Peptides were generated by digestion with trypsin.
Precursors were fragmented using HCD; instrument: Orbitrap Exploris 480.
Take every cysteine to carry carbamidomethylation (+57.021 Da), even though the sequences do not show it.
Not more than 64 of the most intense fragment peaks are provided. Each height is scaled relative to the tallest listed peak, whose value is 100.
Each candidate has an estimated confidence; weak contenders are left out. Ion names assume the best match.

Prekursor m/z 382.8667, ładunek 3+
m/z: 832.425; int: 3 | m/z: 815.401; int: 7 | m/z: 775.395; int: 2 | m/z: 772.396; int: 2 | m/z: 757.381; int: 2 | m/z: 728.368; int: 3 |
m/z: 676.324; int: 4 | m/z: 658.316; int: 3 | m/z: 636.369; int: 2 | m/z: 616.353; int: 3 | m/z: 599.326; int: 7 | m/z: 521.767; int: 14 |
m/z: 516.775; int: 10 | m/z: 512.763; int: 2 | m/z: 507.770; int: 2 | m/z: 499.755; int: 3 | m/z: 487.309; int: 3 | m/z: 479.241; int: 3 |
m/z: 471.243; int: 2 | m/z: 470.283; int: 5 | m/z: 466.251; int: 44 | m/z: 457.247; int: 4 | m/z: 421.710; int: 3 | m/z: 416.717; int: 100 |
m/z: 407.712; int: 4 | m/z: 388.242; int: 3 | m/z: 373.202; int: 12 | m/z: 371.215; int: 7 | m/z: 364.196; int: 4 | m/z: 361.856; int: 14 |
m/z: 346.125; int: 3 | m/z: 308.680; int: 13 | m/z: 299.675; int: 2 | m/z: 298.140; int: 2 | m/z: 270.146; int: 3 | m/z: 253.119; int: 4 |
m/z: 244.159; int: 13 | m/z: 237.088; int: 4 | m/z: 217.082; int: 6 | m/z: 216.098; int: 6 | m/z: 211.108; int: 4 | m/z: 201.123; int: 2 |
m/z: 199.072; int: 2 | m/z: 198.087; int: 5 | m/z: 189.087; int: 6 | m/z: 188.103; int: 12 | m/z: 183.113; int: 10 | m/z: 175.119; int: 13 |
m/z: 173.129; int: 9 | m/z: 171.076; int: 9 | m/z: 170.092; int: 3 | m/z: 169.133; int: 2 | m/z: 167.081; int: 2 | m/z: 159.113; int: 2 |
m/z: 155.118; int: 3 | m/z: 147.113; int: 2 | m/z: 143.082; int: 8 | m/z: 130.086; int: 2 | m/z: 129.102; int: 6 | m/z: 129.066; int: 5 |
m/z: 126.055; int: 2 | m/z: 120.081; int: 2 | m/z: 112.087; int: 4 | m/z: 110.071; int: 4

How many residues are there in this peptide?
10 residues long.

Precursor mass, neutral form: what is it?
1145.578 Da, i.e. (m/z − 1.00728) × 3.

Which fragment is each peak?
175.119: y1 +R | 388.242: y3 +GR | 487.309: y4 +V | 244.159: y4^2 | 616.353: y5 +E | 308.680: y5^2 | 373.202: y6^2 +E | 832.425: y7 +S | 416.717: y7^2 | 466.251: y8^2 +V | 516.775: y9^2 +T | 216.098: b2 +NT | 371.215: y3-NH3 | 470.283: y4-NH3 | 599.326: y5-NH3 | 299.675: y5-H2O^2 | 728.368: y6-NH3 | 364.196: y6-H2O^2 | 815.401: y7-NH3 | 407.712: y7-H2O^2 | 457.247: y8-H2O^2 | 507.770: y9-H2O^2 | 198.087: b2-H2O | 199.072: b2-NH3 | 298.140: b3-NH3 | 188.103: a2 | 173.129: internal-TV-CO | 183.113: internal-TV-H2O | 189.087: internal-SE-CO | 201.123: internal-TV | 217.082: internal-SE | 346.125: internal-SEE | 112.087: immonium R-NH3

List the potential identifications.
NTVSEEVGRR
Probability correct: 99%

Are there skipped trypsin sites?
Cleavage was missed after R9, for a total of 1.

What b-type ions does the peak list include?
b2.

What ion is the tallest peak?
The signal at m/z 416.717 is annotated y7^2: the last 7 residues (SEEVGRR), charge 2+.